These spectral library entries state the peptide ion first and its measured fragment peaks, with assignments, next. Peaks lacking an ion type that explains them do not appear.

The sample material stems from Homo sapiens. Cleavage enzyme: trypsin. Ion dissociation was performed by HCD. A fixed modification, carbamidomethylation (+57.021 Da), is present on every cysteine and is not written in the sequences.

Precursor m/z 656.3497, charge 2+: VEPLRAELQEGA
- 147.0767 198 <y2>
- 169.0611 34 <int(EG-H2O)>
- 187.0718 44 <int(EG)>
- 201.1237 719 <a2>
- 229.1187 462 <b2>
- 242.1504 60 <int(LQ)>
- 258.1090 305 <y3-H2O>
- 276.1196 111 <y3>
- 371.1933 35 <int(ELQ)>
- 386.1680 90 <y4-H2O>
- 404.1790 46 <y4>
- 518.7941 46 <b9++>
- 533.2898 62 <y10-H2O++>
- 533.7830 108 <y10-NH3++>
- 542.2949 280 <y10++>
- 567.3264 87 <int(PLRAE)>
- 595.3580 51 <b5>
- 666.3956 43 <b6>
- 680.4106 136 <int(PLRAEL)>
- 795.4376 186 <b7>
- 873.4442 79 <y8>
- 908.5216 256 <b8>
- 1008.5859 68 <a9>
- 1036.5807 512 <b9>
- 1065.5704 58 <y10-H2O>
- 1066.5571 105 <y10-NH3>
- 1083.5814 999 <y10>
- 1165.6241 94 <b10>
ID confidence: 99%

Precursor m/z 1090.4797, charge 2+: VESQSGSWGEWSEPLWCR
- 159.0920 20 <immonium W>
- 175.1194 69 <y1>
- 198.0878 17 <int(SQ-H2O)>
- 201.1238 66 <a2>
- 216.0984 71 <int(SQ)>
- 229.1188 151 <b2>
- 285.1202 17 <int(SQS-H2O)>
- 298.1407 23 <b3-H2O>
- 303.1308 34 <int(SQS)>
- 316.1514 42 <b3>
- 327.1310 28 <int(ESQ-H2O)>
- 335.1507 236 <y2>
- 345.1416 22 <int(ESQ)>
- 360.1525 20 <int(SQSG)>
- 373.1519 13 <int(WGE)>
- 426.1999 38 <b4-H2O>
- 444.2104 29 <b4>
- 513.2322 27 <b5-H2O>
- 521.2308 196 <y3>
- 531.2425 41 <b5>
- 570.2538 20 <b6-H2O>
- 588.2643 17 <b6>
- 634.3149 35 <y4>
- 657.2859 48 <b7-H2O>
- 675.2961 39 <b7>
- 714.3406 28 <y5-NH3>
- 731.3679 999 <y5>
- 842.3997 19 <y6-H2O>
- 843.3652 62 <b8-H2O>
- 860.4106 199 <y6>
- 900.3864 33 <b9-H2O>
- 918.3954 16 <b9>
- 923.9048 19 <y15-H2O++>
- 929.4315 15 <y7-H2O>
- 947.4431 417 <y7>
- 967.4216 15 <y16-H2O++>
- 967.9200 22 <y16-NH3++>
- 976.4257 17 <y16++>
- 1029.4301 39 <b10-H2O>
- 1047.4407 47 <b10>
- 1133.5226 463 <y8>
- 1215.5103 22 <b11-H2O>
- 1233.5200 25 <b11>
- 1244.5564 13 <y9-H2O>
- 1262.5656 146 <y9>
- 1301.5765 28 <y10-H2O>
- 1319.5872 692 <y10>
- 1431.5863 31 <b13-H2O>
- 1449.5953 23 <b13>
- 1488.6523 13 <y11-NH3>
- 1505.6667 268 <y11>
- 1592.6987 117 <y12>
- 1631.7098 13 <y13-H2O>
- 1632.7126 15 <y13-H2O M+1>
- 1649.7207 185 <y13>
- 1718.7424 19 <y14-H2O>
- 1736.7534 180 <y14>
- 1951.8440 17 <y16>
ID confidence: 99%

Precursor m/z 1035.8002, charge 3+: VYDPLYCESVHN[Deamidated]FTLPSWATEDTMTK
- 159.0921 35 <immonium W>
- 183.1496 55 <int(PL-CO)>
- 185.0925 44 <int(PS)>
- 211.1446 59 <int(PL)>
- 235.1447 423 <a2>
- 248.1612 40 <y2>
- 263.1397 160 <b2>
- 279.0984 58 <int(YD)>
- 326.1721 56 <int(DPL)>
- 353.1621 23 <int(PSW-H2O)>
- 371.1726 23 <int(PSW)>
- 374.2086 33 <int(PLY)>
- 378.1671 238 <b3>
- 379.2021 33 <y3>
- 442.2102 27 <int(PSWA)>
- 475.2207 35 <b4>
- 480.2506 99 <y4>
- 489.2365 40 <int(YDPL)>
- 560.3098 19 <a5>
- 588.3049 53 <b5>
- 595.2776 66 <y5>
- 624.7795 55 <y11-H2O++>
- 633.7894 312 <y11++>
- 663.2830 23 <int(PLYCE)>
- 690.3315 47 <y12++>
- 724.3140 91 <y6>
- 750.3135 20 <int(PLYCES)>
- 751.3686 67 <b6>
- 825.3686 188 <y7>
- 854.8729 27 <b14-H2O++>
- 896.4060 224 <y8>
- 940.4332 34 <y16++>
- 1033.4852 20 <y18++>
- 1082.4856 163 <y9>
- 1169.0155 18 <y20-H2O++>
- 1169.5176 169 <y10>
- 1178.0212 142 <y20++>
- 1248.5525 91 <y11-H2O>
- 1259.5532 165 <y21++>
- 1266.5712 999 <y11>
- 1316.0959 46 <y22++>
- 1355.6200 49 <y23-H2O++>
- 1364.6207 404 <y23++>
- 1379.6565 101 <y12>
- 1413.1301 24 <y24-H2O++>
- 1413.6307 53 <y24-NH3++>
- 1422.1349 224 <y24++>
- 1480.7030 74 <y13>
- 1503.6665 33 <y25++>
- 1627.7692 44 <y14>
- 1708.7390 20 <b14-H2O>
- 1726.7510 28 <b14>
- 1742.7958 49 <y15>
- 1821.8213 26 <b15-H2O>
- 1839.8315 47 <b15>
- 1879.8575 55 <y16>
ID confidence: 99%

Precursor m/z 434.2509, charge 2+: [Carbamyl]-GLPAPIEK
- 101.0349 30 <b1>
- 129.1026 40 <y1-H2O>
- 130.0867 27 <y1-NH3>
- 141.1027 192 <int(PA-CO)>
- 147.1132 53 <y1>
- 169.0976 255 <int(PA)>
- 183.1497 82 <int(LP-CO)>
- 186.1242 87 <a2>
- 211.1447 80 <int(LP)>
- 214.1192 100 <b2>
- 243.6505 52 <y4++>
- 258.1455 96 <y2-H2O>
- 266.1506 72 <int(PAP)>
- 276.1561 169 <y2>
- 282.1820 11 <int(LPA)>
- 327.6958 522 <y6++>
- 340.1877 210 <int(PIE)>
- 379.2351 85 <int(LPAP)>
- 389.2406 39 <y3>
- 411.2251 28 <int(APIE)>
- 468.2832 43 <y4-H2O>
- 486.2938 999 <y4>
- 508.2781 102 <int(PAPIE)>
- 539.3204 22 <y5-H2O>
- 557.3307 229 <y5>
- 636.3730 17 <y6-H2O>
- 654.3838 729 <y6>
ID confidence: 85%

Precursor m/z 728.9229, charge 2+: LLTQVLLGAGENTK
- 129.1025 30 <y1-H2O>
- 147.1131 32 <y1>
- 199.1809 264 <a2>
- 200.1398 22 <int(QV-CO)>
- 212.1034 36 <int(TQ-H2O)>
- 213.1602 31 <int(VL)>
- 215.1395 31 <int(LT)>
- 227.1759 245 <b2>
- 228.1348 34 <int(QV)>
- 230.1141 247 <int(TQ)>
- 248.1611 34 <y2>
- 310.2134 42 <b3-H2O>
- 311.1722 23 <int(TQV-H2O)>
- 325.1881 38 <int(LTQ-H2O)>
- 326.2448 35 <int(VLL)>
- 328.2242 73 <b3>
- 329.1830 168 <int(TQV)>
- 341.2195 31 <int(QVL)>
- 343.1986 67 <int(LTQ)>
- 345.1778 26 <y3-NH3>
- 362.2044 101 <y3>
- 438.2728 87 <b4-H2O>
- 442.2675 152 <int(LTQV)>
- 454.3039 25 <int(QVLL)>
- 456.2832 94 <b4>
- 491.2475 39 <y4>
- 527.3569 76 <a5>
- 537.3412 114 <b5-H2O>
- 538.3251 56 <b5-NH3>
- 548.2692 207 <y5>
- 555.3516 210 <b5>
- 556.3108 36 <y11-H2O++>
- 606.8346 34 <y12-H2O++>
- 619.3063 167 <y6>
- 640.4413 26 <a6>
- 650.4254 80 <b6-H2O>
- 651.4103 18 <b6-NH3>
- 658.3171 32 <y7-H2O>
- 659.3024 33 <y7-NH3>
- 663.3773 20 <y13-H2O++>
- 668.4359 112 <b6>
- 676.3279 999 <y7>
- 719.9190 45 <prec-H2O++>
- 763.5101 33 <b7-H2O>
- 771.4019 27 <y8-H2O>
- 772.3896 19 <y8-NH3>
- 781.5203 32 <b7>
- 789.4122 681 <y8>
- 884.4861 36 <y9-H2O>
- 885.4742 28 <y9-NH3>
- 902.4965 939 <y9>
- 1001.5651 474 <y10>
- 1111.6119 15 <y11-H2O>
- 1112.5980 65 <y11-NH3>
- 1129.6235 134 <y11>
- 1212.6603 18 <y12-H2O>
- 1213.6522 19 <y12-NH3>
- 1230.6719 280 <y12>
ID confidence: 99%